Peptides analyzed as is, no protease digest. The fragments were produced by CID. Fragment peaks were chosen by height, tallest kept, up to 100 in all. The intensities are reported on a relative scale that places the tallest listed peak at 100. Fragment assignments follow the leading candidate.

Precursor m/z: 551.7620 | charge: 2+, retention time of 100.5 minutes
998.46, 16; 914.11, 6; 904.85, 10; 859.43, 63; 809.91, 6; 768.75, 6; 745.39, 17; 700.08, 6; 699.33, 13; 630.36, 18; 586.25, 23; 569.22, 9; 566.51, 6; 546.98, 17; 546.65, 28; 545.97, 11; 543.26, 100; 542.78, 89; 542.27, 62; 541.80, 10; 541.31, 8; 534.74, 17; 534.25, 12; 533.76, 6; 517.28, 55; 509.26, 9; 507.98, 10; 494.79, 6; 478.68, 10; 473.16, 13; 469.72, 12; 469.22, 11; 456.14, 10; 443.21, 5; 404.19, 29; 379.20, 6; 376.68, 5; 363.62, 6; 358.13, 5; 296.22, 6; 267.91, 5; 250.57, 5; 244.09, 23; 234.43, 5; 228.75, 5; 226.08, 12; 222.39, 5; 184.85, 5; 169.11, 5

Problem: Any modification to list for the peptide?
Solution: None.

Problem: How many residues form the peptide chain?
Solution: It has 9 residues.

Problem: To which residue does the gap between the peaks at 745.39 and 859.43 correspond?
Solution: The interval measures 114.04 and matches asparagine (N), residue mass 114.04.

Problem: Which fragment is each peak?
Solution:
b(2)-H2O: 226.08
b(2): 244.09
b(3): 358.13
y(3): 404.19
b(4)-NH3: 456.14
b(8)(2+): 469.22
b(8)(2+) iso1: 469.72
b(4): 473.16
y(4): 517.28
b(5)-NH3: 569.22
b(5): 586.25
y(5): 630.36
b(6): 699.33
y(6): 745.39
y(7): 859.43

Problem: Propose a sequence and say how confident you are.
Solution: NENDIITHF, 99%

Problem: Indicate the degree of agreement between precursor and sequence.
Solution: The error is +0.3 ppm, given a calculated m/z of 551.7618.

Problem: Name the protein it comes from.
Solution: Mediator of RNA polymerase II transcription subunit 23 (MED23, Q9ULK4), residues 772 to 780.

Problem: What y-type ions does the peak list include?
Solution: y3, y4, y5, y6 and y7.

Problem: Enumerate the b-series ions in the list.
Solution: b2, b3, b4, b5, b6 and b8.